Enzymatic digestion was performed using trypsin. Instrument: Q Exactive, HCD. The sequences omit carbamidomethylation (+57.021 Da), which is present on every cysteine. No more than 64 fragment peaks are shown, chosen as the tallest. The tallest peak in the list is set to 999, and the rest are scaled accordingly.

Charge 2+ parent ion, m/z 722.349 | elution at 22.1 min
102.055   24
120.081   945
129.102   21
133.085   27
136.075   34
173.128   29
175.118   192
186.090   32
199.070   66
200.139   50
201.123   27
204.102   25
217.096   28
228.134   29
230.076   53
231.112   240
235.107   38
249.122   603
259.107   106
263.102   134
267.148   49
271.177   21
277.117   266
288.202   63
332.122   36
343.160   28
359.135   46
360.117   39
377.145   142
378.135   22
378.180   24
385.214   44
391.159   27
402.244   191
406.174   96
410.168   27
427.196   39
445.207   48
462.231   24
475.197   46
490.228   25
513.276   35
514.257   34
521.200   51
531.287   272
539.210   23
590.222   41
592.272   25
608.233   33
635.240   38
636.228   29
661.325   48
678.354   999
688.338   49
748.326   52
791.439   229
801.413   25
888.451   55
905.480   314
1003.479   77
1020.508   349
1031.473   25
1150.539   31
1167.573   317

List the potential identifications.
EFFDNIFENLR (0.99)

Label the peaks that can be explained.
- 102.055: a1
- 120.081: imm(F)
- 175.118: y1
- 200.139: internal-NI-CO
- 228.134: internal-NI
- 230.076: internal-DN
- 235.107: internal-FD-CO
- 249.122: a2
- 259.107: b2-H2O
- 263.102: internal-FD
- 271.177: y2-NH3
- 277.117: b2
- 288.202: y2
- 343.160: internal-DNI
- 377.145: internal-FDN
- 385.214: y3-NH3
- 391.159: internal-FEN
- 402.244: y3
- 406.174: b3-H2O
- 410.168: internal-FFD
- 490.228: internal-FDNI
- 513.276: y4-H2O
- 514.257: y4-NH3
- 521.200: b4-H2O
- 531.287: y4
- 539.210: b4
- 635.240: b5-H2O
- 636.228: b5-NH3
- 661.325: y5-NH3
- 678.354: y5
- 748.326: b6-H2O
- 791.439: y6
- 888.451: y7-NH3
- 905.480: y7
- 1003.479: y8-NH3
- 1020.508: y8
- 1150.539: y9-NH3
- 1167.573: y9

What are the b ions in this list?
b2 and b4.

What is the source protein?
Mitochondrial import inner membrane translocase subunit tim50 (timm50, Q55C70, Dictyostelium discoideum), residues 157 to 167.

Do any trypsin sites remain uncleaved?
The peptide contains none.

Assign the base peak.
m/z 678.354 is labelled y5, which refers to the last 5 residues (FENLR), charge 1+.